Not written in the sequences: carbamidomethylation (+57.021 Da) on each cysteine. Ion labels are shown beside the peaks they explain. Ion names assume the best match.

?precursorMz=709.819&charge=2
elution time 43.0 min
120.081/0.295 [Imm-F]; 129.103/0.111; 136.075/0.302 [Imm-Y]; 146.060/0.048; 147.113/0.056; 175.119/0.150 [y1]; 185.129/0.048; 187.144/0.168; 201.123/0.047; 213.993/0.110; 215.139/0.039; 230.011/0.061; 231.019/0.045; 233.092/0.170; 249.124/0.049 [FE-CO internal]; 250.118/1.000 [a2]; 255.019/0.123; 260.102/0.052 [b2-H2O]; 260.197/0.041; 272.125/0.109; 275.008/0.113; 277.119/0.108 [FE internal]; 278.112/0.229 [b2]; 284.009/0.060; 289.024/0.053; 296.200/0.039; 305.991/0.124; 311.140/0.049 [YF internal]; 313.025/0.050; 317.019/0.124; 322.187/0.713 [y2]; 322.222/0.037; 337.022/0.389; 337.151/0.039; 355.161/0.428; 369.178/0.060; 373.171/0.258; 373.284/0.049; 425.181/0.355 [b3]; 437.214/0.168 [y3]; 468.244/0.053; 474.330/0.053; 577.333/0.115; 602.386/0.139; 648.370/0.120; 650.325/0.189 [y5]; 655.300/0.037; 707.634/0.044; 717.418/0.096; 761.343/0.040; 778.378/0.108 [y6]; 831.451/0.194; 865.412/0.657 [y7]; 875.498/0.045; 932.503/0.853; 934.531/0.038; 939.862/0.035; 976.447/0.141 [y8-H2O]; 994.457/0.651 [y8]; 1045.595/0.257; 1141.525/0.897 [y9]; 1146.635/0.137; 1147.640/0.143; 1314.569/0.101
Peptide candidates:
#1 NYFESQNVDFR: 99%
Calculated mass: 1417.6262 Da; Bonds covered: 8 of 10; From protein: EEF1A lysine methyltransferase 3 (EEF1AKMT3, Q96AZ1); Residues: 65-75; Species: Homo sapiens; Neutral mass: 1417.623 Da

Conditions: Taxonomy: Homo sapiens. Fragmentation | HCD.